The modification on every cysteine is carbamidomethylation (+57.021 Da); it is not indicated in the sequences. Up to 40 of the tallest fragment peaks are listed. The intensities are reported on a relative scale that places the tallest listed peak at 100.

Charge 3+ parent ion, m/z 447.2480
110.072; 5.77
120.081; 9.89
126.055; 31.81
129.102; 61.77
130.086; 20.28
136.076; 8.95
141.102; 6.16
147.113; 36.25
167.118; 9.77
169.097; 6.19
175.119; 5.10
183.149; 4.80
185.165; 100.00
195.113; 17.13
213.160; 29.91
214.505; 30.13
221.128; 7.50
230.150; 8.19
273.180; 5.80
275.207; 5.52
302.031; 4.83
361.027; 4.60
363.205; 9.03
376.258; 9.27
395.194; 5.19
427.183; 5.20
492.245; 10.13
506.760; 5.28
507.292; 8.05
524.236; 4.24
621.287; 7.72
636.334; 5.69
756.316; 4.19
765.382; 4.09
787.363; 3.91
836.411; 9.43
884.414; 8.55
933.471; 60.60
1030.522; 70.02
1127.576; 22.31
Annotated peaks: 129.102 [y1-H2O], 130.086 [y1-NH3], 141.102 [int(PA-CO)], 147.113 [y1], 167.118 [int(PP-CO)], 169.097 [int(PA)], 185.165 [a2], 195.113 [int(PP)], 213.160 [b2], 230.150 [int(TK)], 275.207 [y2], 363.205 [int(PPPA)], 376.258 [y3], 395.194 [int(PPAE)], 427.183 [int(PAEE)], 492.245 [int(PPPAE)], 506.760 [y9-H2O++], 507.292 [y4], 524.236 [int(PPAEE)], 621.287 [int(PPPAEE)], 636.334 [y5], 765.382 [y6], 836.411 [y7], 933.471 [y8], 1030.522 [y9], 1127.576 [y10]
Putative peptide: VLPPPAEEMTKK - 99%
Molecular formula: C60H102N14O18S | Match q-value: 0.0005 | Measured neutral mass: 1338.722 Da

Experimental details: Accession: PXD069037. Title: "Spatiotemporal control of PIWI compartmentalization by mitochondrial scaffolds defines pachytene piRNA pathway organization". This sample is of Mus musculus origin. Sample conditions: material: testis; genotype: wild type; time: adult; extract: immunoprecipitate. enzyme=trypsin. Instrument | Q Exactive. The peak lists were processed by MaxQuant, which moves fragments of known charge to their 1+ m/z.